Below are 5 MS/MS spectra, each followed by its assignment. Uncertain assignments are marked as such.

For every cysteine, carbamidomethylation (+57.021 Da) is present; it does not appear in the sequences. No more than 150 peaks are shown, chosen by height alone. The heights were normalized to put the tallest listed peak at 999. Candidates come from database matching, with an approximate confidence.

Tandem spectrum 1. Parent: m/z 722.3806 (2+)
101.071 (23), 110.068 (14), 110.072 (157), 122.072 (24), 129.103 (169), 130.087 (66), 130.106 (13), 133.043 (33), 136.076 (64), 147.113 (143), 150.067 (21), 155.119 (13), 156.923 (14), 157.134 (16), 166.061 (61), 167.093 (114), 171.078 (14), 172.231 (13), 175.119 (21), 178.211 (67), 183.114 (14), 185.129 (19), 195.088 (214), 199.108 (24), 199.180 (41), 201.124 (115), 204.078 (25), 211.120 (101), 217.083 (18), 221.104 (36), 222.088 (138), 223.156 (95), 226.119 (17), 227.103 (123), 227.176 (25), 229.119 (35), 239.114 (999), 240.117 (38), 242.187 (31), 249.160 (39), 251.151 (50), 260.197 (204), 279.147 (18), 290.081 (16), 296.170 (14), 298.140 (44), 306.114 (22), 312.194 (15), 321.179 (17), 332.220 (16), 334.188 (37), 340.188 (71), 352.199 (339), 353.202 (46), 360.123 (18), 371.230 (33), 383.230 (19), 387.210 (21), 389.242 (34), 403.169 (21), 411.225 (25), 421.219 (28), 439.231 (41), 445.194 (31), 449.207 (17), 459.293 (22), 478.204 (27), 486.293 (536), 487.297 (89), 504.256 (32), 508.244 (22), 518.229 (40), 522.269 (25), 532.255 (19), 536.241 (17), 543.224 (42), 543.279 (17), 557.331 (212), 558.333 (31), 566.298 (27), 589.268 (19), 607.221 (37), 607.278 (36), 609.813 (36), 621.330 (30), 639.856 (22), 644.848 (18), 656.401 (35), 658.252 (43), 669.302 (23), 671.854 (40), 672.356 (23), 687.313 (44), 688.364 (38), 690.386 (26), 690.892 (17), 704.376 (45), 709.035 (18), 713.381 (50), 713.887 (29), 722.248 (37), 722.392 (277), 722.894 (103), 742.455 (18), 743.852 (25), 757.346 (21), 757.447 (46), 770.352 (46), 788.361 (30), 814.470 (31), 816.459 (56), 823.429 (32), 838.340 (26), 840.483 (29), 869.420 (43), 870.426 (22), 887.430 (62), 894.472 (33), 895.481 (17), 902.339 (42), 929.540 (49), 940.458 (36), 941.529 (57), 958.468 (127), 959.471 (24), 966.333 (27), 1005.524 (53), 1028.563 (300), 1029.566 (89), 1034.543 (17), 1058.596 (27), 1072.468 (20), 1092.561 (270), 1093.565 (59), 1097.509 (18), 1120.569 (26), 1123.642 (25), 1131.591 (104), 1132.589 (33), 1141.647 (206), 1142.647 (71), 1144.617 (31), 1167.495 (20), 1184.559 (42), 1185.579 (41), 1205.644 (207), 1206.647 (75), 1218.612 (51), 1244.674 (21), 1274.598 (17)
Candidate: THISTM(ox)TVAPELK (near certain)
Peak assignments: b2 239.114, y4 486.293, b3 352.199, y10-CH4SO 1028.563, y10 1092.561, y5 557.331, y11 1205.644, y11-CH4SO 1141.647, y2 260.197, y1-H2O 129.103, imm. H 110.072, y1 147.113, b9 958.468, internal-PE 227.103, internal-IS 201.124, a2 211.120, internal-HI-CO 223.156, y4 iso1 487.297, y10-CH4SO iso1 1029.566, y11 iso1 1206.647, y11-CH4SO iso1 1142.647, internal-PEL 340.188, y1-NH3 130.087, b8 887.430, y10 iso1 1093.565, y9-CH4SO 941.529, y9 1005.524, internal-HI 251.151, prec-H2O 2+ 713.381, y7 757.447, b7-H2O 770.352, b3 iso1 353.202, b6 687.313, internal-APE 298.140, b8-H2O 869.420, b11 1184.559, b11 iso1 1185.579, b4 439.231, y12 2+ 671.854, b2 iso1 240.117, b3-H2O 334.188, b9-H2O 940.458, b2-H2O 221.104, y6 656.401, y3 389.242, y3-H2O 371.230, b9-CH4SO 894.472, b8-CH4SO 823.429, y5 iso1 558.333, y2-H2O 242.187, b7 788.361, prec-H2O 2+ iso1 713.887, y8-CH4SO 840.483, b4-H2O 421.219, b11-CH4SO 1120.569, prec-CH4SO 2+ 690.386, b5-H2O 522.269, internal-APEL 411.225, internal-PE-CO 199.108, b9 iso1 959.471, y12 2+ iso1 672.356, b6-H2O 669.302, y12-CH4SO 2+ 639.856, b8-H2O iso1 870.426, prec-CH4SO 2+ iso1 690.892, internal-ISTM(ox) 449.207, b9-CH4SO iso1 895.481, internal-IS-H2O 183.114, y1-H2O iso1 130.106

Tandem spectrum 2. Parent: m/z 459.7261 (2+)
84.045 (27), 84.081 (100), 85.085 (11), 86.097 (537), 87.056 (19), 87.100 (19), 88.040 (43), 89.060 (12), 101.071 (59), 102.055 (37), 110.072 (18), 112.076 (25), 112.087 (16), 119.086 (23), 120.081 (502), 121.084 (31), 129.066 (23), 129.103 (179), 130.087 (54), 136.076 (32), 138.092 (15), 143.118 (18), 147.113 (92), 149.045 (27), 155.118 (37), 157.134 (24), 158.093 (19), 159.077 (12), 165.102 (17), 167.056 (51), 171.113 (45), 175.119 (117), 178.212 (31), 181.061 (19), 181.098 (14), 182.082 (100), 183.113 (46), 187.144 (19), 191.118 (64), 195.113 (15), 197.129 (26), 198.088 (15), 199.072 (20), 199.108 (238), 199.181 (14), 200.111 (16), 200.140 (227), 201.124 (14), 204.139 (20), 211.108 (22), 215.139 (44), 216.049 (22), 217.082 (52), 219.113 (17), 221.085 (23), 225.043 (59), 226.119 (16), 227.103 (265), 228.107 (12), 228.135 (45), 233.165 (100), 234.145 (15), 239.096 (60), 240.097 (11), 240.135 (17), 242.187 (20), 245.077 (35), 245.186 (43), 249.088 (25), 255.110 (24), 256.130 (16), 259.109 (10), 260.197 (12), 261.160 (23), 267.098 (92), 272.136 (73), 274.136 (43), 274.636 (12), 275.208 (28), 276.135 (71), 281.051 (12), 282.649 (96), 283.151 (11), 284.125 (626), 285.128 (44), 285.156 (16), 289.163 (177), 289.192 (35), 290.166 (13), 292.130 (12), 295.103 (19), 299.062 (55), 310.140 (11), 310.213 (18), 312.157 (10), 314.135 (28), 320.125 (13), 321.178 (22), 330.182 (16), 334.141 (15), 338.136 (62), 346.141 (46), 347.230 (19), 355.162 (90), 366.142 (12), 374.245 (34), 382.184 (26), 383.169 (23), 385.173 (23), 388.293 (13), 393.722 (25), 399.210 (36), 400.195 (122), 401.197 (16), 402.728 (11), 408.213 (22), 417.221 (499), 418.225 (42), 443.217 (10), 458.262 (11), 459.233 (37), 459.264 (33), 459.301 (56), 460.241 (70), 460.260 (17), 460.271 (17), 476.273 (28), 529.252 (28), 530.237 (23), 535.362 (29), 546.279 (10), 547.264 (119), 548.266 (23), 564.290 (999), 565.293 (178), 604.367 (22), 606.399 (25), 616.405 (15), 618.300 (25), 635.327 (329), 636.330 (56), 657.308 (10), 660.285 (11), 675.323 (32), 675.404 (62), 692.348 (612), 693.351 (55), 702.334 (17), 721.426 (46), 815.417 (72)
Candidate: PEQKN(deam)SSK (very likely)
Peak assignments: b2 227.103, a2 199.108, y1-H2O 129.103, imm. K-NH3 84.081, y1 147.113, b3 355.162, b3-NH3 338.136, imm. Q 101.071, y1-NH3 130.087, imm. E 102.055, imm. E-H2O 84.045, y3 321.178, a2 iso1 200.111, y2 234.145, b2 iso1 228.107, imm. K-NH3 iso1 85.085

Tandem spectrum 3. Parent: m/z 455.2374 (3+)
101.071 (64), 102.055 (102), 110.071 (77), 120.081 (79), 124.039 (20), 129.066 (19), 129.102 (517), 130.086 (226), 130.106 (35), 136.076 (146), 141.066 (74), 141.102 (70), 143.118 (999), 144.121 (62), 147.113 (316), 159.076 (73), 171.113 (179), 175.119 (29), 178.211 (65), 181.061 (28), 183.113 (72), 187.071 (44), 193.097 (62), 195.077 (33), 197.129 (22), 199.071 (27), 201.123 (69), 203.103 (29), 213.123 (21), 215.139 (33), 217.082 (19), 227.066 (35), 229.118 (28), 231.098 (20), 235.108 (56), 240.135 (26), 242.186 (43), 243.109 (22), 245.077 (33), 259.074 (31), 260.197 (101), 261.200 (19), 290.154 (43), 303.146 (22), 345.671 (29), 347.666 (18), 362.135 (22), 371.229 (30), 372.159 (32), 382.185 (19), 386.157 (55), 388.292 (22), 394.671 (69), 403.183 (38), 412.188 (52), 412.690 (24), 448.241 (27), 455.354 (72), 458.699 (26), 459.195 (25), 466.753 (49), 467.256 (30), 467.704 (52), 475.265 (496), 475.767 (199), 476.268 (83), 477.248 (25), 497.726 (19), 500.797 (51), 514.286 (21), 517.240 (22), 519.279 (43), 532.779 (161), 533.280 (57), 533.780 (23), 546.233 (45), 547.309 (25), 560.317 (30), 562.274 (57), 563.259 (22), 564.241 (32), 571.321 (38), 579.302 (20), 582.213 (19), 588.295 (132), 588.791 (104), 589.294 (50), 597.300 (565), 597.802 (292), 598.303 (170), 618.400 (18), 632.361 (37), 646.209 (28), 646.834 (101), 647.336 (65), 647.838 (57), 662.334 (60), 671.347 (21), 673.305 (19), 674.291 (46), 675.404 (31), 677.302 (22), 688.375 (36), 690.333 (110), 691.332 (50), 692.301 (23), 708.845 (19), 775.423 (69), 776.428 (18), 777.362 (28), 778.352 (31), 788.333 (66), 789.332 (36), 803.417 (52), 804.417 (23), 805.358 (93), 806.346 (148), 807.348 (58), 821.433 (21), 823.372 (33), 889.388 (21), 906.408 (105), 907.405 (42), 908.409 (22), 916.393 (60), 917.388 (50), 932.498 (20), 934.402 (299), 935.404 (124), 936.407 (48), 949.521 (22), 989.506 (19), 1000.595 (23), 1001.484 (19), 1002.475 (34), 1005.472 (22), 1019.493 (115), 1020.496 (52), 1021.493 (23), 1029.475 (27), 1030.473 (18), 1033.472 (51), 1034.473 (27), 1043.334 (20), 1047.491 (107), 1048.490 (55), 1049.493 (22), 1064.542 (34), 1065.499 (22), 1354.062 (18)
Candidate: (ac)-KEDYLIENGIK (likely)
Peak assignments: a1 143.118, y10 2+ 597.300, y1-H2O 129.102, y8 2+ 475.265, y1 147.113, y10 2+ iso1 597.802, y1-NH3 130.086, y8 2+ iso1 475.767, b1 171.113, y10 2+ iso2 598.303, y9 2+ 532.779, imm. Y 136.076, y10-H2O 2+ 588.295, a8 1019.493, b8 1047.491, y10-H2O 2+ iso1 588.791, imm. E 102.055, y2 260.197, y8 2+ iso2 476.268, a1 iso1 144.121, b7-NH3 916.393, y9 2+ iso1 533.280, b8 iso1 1048.490, a8 iso1 1020.496, b7-NH3 iso1 917.388, y10-H2O 2+ iso2 589.294, y8-NH3 2+ 466.753, b5-NH3 674.291, y2-H2O 242.186, internal-YLIE 519.279, internal-ED-H2O 227.066, y1-H2O iso1 130.106, y9 1064.542, internal-ED 245.077, y5 560.317, y8-NH3 2+ iso1 467.256, b8-H2O 1029.475, b7-NH3 2+ 458.699, b7-NH3 2+ iso1 459.195, y9 2+ iso2 533.780, a8 iso2 1021.493, b8 iso2 1049.493, y8 949.521, y8-NH3 932.498, b5-H2O 673.305, internal-ED-CO 217.082, y2 iso1 261.200, b8-H2O iso1 1030.473

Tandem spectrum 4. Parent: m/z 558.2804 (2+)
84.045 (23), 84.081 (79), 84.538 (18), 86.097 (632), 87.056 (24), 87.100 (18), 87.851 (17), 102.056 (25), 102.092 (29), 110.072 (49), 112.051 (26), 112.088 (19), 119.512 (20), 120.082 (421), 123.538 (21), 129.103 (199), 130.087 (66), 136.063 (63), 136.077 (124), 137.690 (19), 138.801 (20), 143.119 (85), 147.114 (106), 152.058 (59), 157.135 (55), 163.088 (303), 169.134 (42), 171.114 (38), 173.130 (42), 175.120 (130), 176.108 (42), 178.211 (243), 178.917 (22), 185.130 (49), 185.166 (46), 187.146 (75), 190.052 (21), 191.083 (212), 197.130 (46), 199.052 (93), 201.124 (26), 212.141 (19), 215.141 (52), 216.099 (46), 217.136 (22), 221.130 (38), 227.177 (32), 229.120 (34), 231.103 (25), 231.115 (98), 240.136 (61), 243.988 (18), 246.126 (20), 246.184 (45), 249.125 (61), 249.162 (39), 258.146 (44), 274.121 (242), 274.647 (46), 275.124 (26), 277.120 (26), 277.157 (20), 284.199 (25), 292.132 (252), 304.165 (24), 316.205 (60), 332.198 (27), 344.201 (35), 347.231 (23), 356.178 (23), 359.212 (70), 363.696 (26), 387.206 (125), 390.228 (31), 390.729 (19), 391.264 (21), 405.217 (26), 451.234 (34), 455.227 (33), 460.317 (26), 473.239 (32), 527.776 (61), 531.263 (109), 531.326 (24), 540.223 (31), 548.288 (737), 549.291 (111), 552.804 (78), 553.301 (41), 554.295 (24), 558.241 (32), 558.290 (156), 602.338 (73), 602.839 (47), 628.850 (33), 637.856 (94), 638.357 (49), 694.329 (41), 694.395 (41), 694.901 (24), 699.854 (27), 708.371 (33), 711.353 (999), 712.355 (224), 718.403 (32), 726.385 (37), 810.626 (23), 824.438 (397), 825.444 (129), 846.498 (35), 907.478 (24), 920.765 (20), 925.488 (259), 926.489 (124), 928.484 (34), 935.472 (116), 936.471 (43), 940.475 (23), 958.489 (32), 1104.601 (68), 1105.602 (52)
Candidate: (ac)-FTIYPFER via the M+1 peak (very likely)
Peak assignments: y5 711.353, y4 548.288, imm. L/I 86.097, imm. F 120.082, y6 824.438, y7 925.488, y5 iso1 712.355, y1 175.120, y6 iso1 825.444, imm. Y 136.077, y7 iso1 926.489, y4 iso1 549.291, y4-NH3 531.263, internal-TI-CO 187.146, internal-FE-CO 249.125, internal-TI 215.141, internal-TI-H2O 197.130, y4 2+ 274.647, y5-NH3 694.329, internal-IY-CO 249.162, y3 451.234, internal-FE 277.120, imm. E 102.056, y2 304.165, y7-H2O 907.478, imm. E-H2O 84.045, y5 2+ 356.178, internal-IY 277.157, imm. R-NH3 112.088, imm. L/I iso1 87.100

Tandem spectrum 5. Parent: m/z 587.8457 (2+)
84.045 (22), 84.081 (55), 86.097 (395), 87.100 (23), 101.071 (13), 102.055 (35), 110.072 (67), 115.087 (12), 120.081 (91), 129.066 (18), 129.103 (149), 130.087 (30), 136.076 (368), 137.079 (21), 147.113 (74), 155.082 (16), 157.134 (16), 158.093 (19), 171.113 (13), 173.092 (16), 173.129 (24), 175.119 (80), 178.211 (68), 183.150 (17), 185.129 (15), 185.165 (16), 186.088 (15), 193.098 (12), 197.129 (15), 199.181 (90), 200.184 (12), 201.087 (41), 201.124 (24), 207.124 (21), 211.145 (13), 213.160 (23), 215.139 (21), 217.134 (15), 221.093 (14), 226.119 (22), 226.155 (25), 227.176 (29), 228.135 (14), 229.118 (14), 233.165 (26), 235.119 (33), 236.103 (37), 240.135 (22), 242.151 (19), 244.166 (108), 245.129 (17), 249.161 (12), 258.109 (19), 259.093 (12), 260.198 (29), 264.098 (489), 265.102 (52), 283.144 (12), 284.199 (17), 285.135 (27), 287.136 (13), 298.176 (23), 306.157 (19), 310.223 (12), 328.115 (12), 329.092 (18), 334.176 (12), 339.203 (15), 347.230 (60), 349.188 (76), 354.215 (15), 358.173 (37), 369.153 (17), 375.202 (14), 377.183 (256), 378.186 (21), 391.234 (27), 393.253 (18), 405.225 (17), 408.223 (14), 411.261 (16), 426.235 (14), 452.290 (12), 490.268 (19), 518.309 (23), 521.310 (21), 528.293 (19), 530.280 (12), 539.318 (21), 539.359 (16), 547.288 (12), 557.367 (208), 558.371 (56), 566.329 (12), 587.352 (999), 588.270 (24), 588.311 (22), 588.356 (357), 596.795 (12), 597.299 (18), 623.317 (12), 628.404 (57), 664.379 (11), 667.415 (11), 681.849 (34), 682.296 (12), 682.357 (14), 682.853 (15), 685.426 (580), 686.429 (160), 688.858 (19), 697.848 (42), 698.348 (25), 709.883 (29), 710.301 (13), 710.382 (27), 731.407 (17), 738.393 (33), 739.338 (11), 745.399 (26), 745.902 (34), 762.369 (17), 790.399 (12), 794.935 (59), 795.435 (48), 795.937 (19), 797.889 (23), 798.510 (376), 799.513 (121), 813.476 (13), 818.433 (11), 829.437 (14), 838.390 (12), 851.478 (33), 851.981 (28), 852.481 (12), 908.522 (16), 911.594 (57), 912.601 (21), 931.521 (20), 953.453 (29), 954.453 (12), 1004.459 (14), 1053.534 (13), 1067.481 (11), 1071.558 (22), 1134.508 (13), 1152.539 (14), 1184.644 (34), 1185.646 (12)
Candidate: (ac)-GYLIGAPLSLK via the M+1 peak (very likely)
Peak assignments: prec 2+ 587.352, y7 685.426, imm. L/I 86.097, y8 798.510, imm. Y 136.076, y5 557.367, y7 iso1 686.429, y1-H2O 129.103, y8 iso1 799.513, internal-LI-CO 199.181, y1 147.113, y3 347.230, y9 911.594, y6 628.404, y5 iso1 558.371, imm. K-NH3 84.081, b3-H2O 358.173, y1-NH3 130.087, y2 260.198, internal-LI 227.176, internal-LS-CO 173.129, internal-LS 201.124, imm. L/I iso1 87.100, internal-PLS 298.176, internal-GAP 226.119, y9 iso1 912.601, imm. Y iso1 137.079, internal-IGA 242.151, internal-GA 129.066, internal-LIG 284.199, internal-PL-CO 183.150, y5-H2O 539.359, internal-PLSL 411.261, internal-IGAP 339.203, internal-IG 171.113, internal-GA-CO 101.071, internal-PL 211.145, internal-LI-CO iso1 200.184, y7-H2O 667.415

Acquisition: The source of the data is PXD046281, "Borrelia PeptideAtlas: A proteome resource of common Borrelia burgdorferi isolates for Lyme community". The biological source of the sample is Borreliella burgdorferi.